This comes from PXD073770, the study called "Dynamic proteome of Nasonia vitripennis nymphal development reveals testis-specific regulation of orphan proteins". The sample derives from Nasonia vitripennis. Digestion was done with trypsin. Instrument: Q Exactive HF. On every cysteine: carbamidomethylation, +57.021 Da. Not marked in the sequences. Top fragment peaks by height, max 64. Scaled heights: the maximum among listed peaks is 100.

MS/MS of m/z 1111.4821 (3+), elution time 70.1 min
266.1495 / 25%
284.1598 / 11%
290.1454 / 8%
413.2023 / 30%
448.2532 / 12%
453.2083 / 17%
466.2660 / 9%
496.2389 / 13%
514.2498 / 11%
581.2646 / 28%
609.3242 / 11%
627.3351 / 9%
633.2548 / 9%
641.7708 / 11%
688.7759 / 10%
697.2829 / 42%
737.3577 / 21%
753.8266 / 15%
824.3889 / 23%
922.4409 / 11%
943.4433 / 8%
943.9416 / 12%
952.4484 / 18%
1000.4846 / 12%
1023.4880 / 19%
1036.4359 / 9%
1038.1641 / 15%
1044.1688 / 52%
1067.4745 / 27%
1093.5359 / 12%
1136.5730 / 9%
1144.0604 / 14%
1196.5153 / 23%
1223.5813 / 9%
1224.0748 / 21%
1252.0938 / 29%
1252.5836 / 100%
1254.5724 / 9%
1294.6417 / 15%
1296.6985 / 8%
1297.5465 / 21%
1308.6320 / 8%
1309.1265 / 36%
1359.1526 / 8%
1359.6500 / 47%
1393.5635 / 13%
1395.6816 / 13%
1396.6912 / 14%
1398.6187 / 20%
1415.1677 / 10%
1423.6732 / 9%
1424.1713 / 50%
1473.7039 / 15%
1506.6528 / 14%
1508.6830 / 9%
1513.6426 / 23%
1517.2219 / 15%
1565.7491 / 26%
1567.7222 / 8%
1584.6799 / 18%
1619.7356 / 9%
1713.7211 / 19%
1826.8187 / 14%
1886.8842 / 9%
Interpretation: M[Oxidation]TVAHM[Oxidation]WFDNQIIEADTTEDQSGVQYDR (prob. 0.99)
PTMs: oxidation on M1 and oxidation on M6; Chemical formula: C141H210N38O52S2; Calculated monoisotopic mass: 3331.4398 Da; Precursor mass error: -4.6 ppm; Matched intensity: 33%; Order taken from the database: M1-F8, D9-N10, G23-V24, D27-R28
Peak annotations: [(284.16, "b3-CH4SO"), (290.15, "y2"), (453.21, "y3"), (581.26, "y4"), (633.25, "b10++"), (688.78, "b11-NH3++"), (697.28, "b11++"), (737.36, "y6"), (753.83, "b12++"), (824.39, "y7"), (952.45, "y8"), (1036.44, "b8"), (1067.47, "y9"), (1196.52, "y10"), (1393.56, "b11"), (1398.62, "y12"), (1506.65, "b12"), (1513.64, "y13"), (1584.68, "y14"), (1619.74, "b13"), (1713.72, "y15"), (1826.82, "y16")]
Likely also present: SLPSVETLGCTSVICSDKTGTLTTNQMSVSR (3+), giving y4 448.25, y8 922.44, y9 1023.49, y10 1136.57, y12 1294.64, y13 1395.68